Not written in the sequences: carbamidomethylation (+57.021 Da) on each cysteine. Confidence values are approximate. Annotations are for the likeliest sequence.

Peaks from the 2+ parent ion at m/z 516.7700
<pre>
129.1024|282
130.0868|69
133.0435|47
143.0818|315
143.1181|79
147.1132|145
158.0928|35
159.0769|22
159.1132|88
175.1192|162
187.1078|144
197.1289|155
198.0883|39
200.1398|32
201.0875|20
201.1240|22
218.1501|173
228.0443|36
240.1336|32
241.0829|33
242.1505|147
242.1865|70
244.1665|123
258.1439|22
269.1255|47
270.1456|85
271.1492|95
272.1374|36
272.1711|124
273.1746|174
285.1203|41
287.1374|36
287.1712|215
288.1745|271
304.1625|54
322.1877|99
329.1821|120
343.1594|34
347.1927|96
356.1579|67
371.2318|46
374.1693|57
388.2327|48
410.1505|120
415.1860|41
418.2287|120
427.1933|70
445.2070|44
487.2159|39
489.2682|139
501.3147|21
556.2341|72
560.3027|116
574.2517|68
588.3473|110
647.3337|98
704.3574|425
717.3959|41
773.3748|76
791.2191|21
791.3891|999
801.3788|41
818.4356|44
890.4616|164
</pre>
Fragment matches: [(791.3891, "y9"), (704.3574, "y8"), (143.0818, "b2"), (129.1024, "y1-H2O"), (218.1501, "y2"), (890.4616, "y10"), (242.1505, "b3"), (147.1132, "y1"), (187.1078, "int. VS"), (489.2682, "y5"), (329.1821, "b4"), (418.2287, "y4"), (560.3027, "y6"), (647.3337, "y7"), (347.1927, "y3"), (159.1132, "int. VS-CO"), (773.3748, "y9-H2O"), (130.0868, "y1-NH3"), (287.1374, "int. GSAA"), (343.1594, "int. AAAE"), (240.1336, "int. AVS-H2O"), (200.1398, "y2-H2O"), (258.1439, "int. AVS"), (201.1240, "y2-NH3"), (159.0769, "int. SA"), (201.0875, "int. AE")]
Peptide candidates:
  AAVSGSAAAEAK, 0.99
PTMs: none
Chemical formula: C42H73N13O17
Precursor error: +0.7 ppm
Explained intensity: 57%
Bond coverage: 10 of 11
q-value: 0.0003
Protein match: Attractin (ATRN, O75882)
Location: 88-99
Peptide ends: one end was not made by the enzyme

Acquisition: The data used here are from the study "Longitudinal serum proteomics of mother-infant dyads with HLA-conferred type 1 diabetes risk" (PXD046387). Origin (species): Homo sapiens. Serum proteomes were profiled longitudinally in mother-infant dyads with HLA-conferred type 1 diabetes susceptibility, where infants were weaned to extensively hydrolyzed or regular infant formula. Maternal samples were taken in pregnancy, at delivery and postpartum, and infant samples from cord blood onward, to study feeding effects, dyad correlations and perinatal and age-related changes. Conditions of this sample: material: serum; clinical group: HLA-conferred type 1 diabetes risk. Enzymatic digestion was performed using trypsin. Spectra from Q Exactive HF, fragmentation method HCD.